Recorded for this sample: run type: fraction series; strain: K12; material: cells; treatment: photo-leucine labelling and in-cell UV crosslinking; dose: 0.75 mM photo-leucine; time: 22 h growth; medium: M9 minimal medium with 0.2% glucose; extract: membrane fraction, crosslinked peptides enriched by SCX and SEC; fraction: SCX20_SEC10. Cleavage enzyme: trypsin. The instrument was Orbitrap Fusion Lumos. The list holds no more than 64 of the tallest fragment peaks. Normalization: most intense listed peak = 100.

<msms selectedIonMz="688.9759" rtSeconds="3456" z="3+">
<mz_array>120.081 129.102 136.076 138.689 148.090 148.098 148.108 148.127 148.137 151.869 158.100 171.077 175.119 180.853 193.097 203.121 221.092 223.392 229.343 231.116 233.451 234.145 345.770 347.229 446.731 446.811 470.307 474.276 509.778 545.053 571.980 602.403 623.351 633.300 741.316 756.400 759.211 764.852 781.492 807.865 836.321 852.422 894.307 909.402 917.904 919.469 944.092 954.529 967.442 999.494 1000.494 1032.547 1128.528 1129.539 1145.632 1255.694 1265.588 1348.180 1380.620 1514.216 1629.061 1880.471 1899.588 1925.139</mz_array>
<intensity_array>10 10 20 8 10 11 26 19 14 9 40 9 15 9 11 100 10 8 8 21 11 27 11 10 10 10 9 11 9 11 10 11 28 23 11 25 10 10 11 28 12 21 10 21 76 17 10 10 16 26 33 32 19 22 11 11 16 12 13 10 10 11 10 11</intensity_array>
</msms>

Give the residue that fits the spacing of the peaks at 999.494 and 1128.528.
The gap equals 129.034 and corresponds to glutamate (E), which has a residue mass of 129.043.

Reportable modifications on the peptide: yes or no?
No, none.

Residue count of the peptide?
The peptide is 17 residues long.

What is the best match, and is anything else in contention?
MVGYSFDHEFNDTFTVR
Conf.: 0.99

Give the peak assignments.
120.081  F immonium
136.076  Y immonium
175.119  y1
193.097  GY-CO internal
203.121  a2
221.092  GY internal
231.116  b2
623.351  y5
633.300  y10++
807.865  y13++
852.422  y7
909.402  y15-NH3++
917.904  y15++
967.442  y16++
999.494  y8
1128.528  y9
1129.539  y9 13C
1265.588  y10
1380.620  y11

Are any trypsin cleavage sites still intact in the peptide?
Zero missed sites.

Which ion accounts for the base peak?
The ion a2 gives the peak at m/z 203.121; it corresponds to the first 2 residues (MV), charge 1+, minus CO.